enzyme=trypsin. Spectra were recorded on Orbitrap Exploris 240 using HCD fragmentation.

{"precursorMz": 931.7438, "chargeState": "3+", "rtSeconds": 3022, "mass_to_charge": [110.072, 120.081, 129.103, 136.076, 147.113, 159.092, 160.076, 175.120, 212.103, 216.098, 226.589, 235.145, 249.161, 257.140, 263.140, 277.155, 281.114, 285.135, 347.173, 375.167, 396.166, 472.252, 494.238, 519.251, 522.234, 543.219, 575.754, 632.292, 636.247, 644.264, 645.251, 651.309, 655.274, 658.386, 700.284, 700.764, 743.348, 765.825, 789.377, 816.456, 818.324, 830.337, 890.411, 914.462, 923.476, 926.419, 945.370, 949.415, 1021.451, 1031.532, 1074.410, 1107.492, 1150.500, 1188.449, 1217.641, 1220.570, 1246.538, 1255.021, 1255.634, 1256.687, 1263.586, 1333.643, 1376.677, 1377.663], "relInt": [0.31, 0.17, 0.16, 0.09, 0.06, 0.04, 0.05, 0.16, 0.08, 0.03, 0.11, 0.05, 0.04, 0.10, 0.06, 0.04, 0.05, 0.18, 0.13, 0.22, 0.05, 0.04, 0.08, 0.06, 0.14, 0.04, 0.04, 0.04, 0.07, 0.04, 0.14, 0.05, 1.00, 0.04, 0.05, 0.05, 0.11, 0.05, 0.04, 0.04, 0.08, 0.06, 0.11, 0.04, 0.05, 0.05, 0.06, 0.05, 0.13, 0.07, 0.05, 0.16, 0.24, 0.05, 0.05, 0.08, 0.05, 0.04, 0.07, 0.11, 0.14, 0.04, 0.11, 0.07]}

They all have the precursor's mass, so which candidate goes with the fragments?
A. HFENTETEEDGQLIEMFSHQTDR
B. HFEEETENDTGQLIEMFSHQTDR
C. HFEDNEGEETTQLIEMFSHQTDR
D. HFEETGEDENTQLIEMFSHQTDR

HFEETGEDENTQLIEMFSHQTDR, labeled D. Matched b and y ions: 14 for A, 15 for B, 15 for C and 19 for D.

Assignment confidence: high, 99%
Fragment matches: 110.072 [immonium H]; 120.081 [immonium F]; 175.120 [y1+]; 216.098 [int. NT]; 257.140 [a2+]; 285.135 [b2+]; 396.166 [b3-H2O+]; 519.251 [y4+]; 543.219 [b4+]; 575.754 [y9++]; 632.292 [y10++]; 636.247 [b11-H2O++]; 644.264 [b5+]; 645.251 [b11++]; 700.284 [b12-H2O++]; 700.764 [b12-NH3++]; 743.348 [y6+]; 765.825 [b13++]; 830.337 [b7+]; 890.411 [y7+]; 945.370 [b8+]; 1021.451 [y8+]; 1074.410 [b9+]; 1150.500 [y9+]; 1188.449 [b10+]; 1246.538 [y10-NH3+]; 1263.586 [y10+]; 1376.677 [y11+]